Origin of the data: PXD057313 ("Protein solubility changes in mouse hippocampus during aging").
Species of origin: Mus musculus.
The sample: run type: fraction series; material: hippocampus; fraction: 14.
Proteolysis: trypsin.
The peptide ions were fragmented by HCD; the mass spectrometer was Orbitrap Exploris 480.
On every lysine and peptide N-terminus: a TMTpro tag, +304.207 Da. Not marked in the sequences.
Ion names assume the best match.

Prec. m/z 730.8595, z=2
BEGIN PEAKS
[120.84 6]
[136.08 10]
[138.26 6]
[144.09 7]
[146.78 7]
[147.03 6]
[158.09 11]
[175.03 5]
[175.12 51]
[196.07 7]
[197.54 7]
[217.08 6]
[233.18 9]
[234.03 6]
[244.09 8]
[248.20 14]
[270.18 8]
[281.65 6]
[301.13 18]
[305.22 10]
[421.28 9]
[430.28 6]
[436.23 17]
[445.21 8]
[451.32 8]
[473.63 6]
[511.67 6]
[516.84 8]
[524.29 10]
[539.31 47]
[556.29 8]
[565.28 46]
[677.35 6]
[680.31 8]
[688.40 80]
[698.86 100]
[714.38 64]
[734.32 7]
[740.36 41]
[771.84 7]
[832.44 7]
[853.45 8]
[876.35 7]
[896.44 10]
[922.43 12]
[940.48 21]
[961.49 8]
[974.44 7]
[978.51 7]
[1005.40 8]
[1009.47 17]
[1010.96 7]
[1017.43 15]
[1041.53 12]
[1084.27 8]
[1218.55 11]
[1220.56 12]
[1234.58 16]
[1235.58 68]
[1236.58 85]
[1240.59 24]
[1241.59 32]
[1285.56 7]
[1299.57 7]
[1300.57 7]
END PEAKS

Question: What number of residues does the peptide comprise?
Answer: It contains 9 residues.

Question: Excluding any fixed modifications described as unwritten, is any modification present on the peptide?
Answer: Yes, as follows: oxidation on M1.

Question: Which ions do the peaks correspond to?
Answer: {"y1-NH3": 158.09, "y1": 175.12, "intact tag": 305.22, "y3": 436.23, "y4": 565.28, "y5": 680.31, "prec-CH4SO++": 698.86, "b5-CH4SO": 832.44, "b5": 896.44, "y7": 922.43, "b6-CH4SO": 961.49, "y8": 1009.47}

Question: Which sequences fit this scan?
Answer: M(ox)SIEDENFR
Est. probability: 0.99
Alternatives: nothing close